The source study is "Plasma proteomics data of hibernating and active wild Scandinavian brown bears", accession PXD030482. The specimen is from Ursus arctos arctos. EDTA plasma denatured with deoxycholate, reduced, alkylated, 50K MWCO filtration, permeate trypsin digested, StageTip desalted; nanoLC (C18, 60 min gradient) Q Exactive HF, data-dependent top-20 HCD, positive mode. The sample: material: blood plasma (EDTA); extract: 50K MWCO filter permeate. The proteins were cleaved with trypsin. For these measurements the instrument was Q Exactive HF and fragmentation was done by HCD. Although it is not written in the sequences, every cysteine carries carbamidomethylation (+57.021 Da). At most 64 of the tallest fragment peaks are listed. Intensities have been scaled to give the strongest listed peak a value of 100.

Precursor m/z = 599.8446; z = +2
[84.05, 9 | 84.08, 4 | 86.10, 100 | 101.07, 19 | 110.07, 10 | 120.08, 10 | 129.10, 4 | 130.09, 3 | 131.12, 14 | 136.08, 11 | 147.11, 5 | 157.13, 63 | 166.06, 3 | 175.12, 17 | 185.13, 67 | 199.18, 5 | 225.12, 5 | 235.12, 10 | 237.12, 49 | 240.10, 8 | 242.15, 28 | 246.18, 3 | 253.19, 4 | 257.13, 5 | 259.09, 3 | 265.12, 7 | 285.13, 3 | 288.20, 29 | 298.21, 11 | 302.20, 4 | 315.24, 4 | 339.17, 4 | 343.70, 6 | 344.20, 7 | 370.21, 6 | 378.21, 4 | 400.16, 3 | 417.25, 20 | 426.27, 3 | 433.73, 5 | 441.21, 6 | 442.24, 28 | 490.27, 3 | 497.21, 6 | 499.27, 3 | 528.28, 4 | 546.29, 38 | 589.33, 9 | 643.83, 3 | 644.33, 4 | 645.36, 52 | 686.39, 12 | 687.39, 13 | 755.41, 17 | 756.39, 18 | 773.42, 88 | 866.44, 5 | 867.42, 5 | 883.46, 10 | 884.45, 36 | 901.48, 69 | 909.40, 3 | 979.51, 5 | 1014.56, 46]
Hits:
1) ALLQQVEELR (confidence 0.99)
Elemental formula: C52H91N15O17 | Monoisotopic mass: 1197.6717 Da | Error: +2.4 ppm | Intensity explained: 75% | Bonds covered: 8 of 9 | Neutral mass: 1197.675 Da | Stretches of unproven order: A1-L2
Labelled peaks:
ion	m/z
Imm-E-H2O	84.05
Imm-L/I	86.10
Imm-Q	101.07
a2	157.13
y1	175.12
b2	185.13
internal-LQ	242.15
internal-QQ	257.13
internal-EE	259.09
y2	288.20
b3	298.21
internal-LQQ	370.21
y6-H2O 2+	378.21
y3	417.25
b4	426.27
y7-H2O 2+	442.24
y8-NH3 2+	499.27
y4-H2O	528.28
y4	546.29
y5	645.36
y6-H2O	755.41
y6-NH3	756.39
y6	773.42
y7-H2O	883.46
y7-NH3	884.45
y7	901.48
y8	1014.56